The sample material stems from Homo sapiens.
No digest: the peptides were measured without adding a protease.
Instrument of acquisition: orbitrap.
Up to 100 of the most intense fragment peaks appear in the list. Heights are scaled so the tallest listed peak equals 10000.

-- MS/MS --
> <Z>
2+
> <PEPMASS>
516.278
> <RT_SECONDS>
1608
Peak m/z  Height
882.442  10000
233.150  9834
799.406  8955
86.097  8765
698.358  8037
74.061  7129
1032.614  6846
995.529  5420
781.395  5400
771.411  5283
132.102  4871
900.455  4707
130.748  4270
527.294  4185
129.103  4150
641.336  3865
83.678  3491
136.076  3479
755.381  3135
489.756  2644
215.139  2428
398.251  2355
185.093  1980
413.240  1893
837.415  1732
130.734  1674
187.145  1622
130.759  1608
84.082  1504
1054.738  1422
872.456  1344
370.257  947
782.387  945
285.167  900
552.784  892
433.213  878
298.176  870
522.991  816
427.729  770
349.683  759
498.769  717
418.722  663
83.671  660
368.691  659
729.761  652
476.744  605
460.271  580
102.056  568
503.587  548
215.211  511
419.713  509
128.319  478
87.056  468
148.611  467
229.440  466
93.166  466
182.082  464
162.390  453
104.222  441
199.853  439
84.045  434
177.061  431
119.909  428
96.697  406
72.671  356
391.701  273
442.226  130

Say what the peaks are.
74.061 imm. T, 84.045 imm. E-H2O, 86.097 imm. L/I, 87.056 imm. N, 102.056 imm. E, 132.102 y1, 215.139 y2-H2O, 233.150 y2, 285.167 b2, 349.683 b6++, 370.257 a3, 398.251 b3, 527.294 b4, 641.336 b5, 698.358 b6, 771.411 a7, 781.395 b7-H2O, 782.387 b7-NH3, 799.406 b7, 872.456 a8, 882.442 b8-H2O, 900.455 b8

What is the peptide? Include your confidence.
RQLENGTTL (99%)

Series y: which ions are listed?
y1 and y2.